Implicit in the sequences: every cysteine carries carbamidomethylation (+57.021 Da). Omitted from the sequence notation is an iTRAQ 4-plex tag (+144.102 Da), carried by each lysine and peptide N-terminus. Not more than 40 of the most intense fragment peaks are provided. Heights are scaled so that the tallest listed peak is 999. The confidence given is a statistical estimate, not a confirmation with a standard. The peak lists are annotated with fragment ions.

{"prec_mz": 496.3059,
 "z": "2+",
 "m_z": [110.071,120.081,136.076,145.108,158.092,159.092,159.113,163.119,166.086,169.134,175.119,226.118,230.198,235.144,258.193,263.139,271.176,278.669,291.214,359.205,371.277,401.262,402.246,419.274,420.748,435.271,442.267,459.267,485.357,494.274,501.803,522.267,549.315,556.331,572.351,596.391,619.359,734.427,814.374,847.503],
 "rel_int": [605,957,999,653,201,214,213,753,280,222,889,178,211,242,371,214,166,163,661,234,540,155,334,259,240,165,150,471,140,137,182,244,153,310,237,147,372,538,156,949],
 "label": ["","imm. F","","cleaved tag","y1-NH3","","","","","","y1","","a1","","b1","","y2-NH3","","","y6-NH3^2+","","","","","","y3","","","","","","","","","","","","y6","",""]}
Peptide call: IAVEFLR
Assignment confidence: weak, 40%

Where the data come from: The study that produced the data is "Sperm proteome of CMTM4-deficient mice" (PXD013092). Biological source: Mus musculus. Recorded for this sample: material: sperm; itraq mix: Cmtm4 knockout and wild type. Protease for the digest: trypsin. Mass spectrometer used: Q Exactive.